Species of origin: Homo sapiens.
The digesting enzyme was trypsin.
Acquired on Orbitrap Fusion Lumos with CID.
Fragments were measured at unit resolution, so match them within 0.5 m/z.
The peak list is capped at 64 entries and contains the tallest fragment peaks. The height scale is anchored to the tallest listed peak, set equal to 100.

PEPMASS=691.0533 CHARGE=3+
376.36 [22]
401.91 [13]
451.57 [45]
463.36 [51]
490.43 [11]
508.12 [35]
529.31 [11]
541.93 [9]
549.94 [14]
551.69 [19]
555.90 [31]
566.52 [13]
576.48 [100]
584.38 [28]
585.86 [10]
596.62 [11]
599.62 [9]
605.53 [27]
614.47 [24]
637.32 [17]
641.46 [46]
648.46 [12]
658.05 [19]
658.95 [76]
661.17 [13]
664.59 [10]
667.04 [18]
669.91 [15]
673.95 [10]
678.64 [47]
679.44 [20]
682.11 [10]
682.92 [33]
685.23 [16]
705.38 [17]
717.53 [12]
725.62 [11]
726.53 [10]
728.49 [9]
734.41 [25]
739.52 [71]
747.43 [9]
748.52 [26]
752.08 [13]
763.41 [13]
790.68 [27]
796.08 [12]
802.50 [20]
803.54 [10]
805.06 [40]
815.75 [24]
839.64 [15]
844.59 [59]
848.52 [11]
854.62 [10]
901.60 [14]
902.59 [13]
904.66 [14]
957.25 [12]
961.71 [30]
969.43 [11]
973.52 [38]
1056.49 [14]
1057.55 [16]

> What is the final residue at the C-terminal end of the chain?
K, that is, lysine.

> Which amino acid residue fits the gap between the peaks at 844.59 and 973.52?
The two peaks differ by 128.93; this matches glutamate (E), residue mass 129.04.

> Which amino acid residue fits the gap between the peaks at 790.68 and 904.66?
A difference of 113.98 is observed; it matches asparagine (N), residue mass 114.04.

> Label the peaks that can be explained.
376.36 → y1
463.36 → y2
576.48 → y3
790.68 → y5
904.66 → y6
961.71 → y7
549.94 → y8^2
529.31 → b3
844.59 → b6
973.52 → b7
555.90 → b8^2
584.38 → b9^2
641.46 → b10^2
748.52 → b12^2
805.06 → b13^2
848.52 → b14^2
682.92 → b11-18^2
739.52 → b12-18^2
614.47 → y9^2 or a4
685.23 → parent-18^3

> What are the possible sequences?
[+229.1629]-GIELSDEHGNTILSK[+229.1629]
Confidence: very high, 99%
Alternatives: n/a

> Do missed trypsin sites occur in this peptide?
None.

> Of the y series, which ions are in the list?
y1, y2, y3, y5, y6, y7 and y8.

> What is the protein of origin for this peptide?
Abnormal spindle-like microcephaly-associated protein (ASPM, Q8IZT6), residues 1020 to 1034.

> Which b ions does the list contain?
b3, b6, b7, b8, b9, b10, b12, b13 and b14.